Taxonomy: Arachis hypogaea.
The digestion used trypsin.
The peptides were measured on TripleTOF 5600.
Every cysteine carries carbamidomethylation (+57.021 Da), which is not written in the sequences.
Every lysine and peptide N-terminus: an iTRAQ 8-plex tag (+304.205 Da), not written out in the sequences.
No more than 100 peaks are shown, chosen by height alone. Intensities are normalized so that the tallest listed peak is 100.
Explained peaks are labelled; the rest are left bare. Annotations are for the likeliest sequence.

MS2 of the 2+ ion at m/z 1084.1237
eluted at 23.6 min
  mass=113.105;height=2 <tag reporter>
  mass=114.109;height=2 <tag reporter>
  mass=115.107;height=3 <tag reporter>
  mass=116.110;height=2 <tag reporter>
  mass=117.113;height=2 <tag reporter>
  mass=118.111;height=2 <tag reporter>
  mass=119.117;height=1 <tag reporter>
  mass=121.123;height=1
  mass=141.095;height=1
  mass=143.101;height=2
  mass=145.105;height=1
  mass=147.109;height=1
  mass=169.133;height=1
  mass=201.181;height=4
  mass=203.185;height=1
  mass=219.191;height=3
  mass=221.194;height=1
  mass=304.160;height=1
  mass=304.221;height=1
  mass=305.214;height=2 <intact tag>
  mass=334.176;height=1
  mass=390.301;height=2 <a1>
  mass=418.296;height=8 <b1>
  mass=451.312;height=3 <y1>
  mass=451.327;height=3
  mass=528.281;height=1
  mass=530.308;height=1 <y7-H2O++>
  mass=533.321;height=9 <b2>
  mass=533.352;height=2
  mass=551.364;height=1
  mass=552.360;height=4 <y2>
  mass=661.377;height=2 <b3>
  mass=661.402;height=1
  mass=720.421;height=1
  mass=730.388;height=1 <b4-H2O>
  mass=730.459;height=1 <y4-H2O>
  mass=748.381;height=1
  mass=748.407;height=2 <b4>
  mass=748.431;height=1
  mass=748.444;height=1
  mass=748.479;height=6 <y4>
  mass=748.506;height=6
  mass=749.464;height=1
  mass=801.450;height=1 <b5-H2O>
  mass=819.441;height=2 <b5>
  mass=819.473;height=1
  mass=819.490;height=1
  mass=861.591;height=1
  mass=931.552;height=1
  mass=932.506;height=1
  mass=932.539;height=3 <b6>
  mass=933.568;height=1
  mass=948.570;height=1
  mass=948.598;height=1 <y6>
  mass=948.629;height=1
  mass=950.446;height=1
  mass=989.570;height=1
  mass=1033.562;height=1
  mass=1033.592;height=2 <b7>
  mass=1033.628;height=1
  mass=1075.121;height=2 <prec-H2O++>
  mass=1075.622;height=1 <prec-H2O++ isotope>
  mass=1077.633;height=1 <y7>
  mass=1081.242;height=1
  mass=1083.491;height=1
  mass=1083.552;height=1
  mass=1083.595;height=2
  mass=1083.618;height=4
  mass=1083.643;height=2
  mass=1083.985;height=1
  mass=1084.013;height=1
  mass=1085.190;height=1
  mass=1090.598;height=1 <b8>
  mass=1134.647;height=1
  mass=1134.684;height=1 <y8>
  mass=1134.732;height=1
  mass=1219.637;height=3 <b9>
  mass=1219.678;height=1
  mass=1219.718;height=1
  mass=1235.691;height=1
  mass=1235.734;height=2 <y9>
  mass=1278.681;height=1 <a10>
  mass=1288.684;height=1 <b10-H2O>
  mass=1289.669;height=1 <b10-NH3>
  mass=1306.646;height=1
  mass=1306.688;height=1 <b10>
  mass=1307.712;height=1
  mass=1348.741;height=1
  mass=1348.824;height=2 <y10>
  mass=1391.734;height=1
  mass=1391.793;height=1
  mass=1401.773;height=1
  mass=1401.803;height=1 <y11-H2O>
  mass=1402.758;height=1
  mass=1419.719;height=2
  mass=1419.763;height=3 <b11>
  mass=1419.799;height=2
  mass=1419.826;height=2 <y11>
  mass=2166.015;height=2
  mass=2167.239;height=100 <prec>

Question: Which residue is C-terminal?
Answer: K = lysine.

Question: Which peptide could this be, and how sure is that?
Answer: IDQSALTGESLPVTK (very strong)

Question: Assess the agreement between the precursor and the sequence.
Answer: Calc. m/z 1084.1251, error -1.3 ppm.

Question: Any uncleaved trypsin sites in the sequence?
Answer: It has none.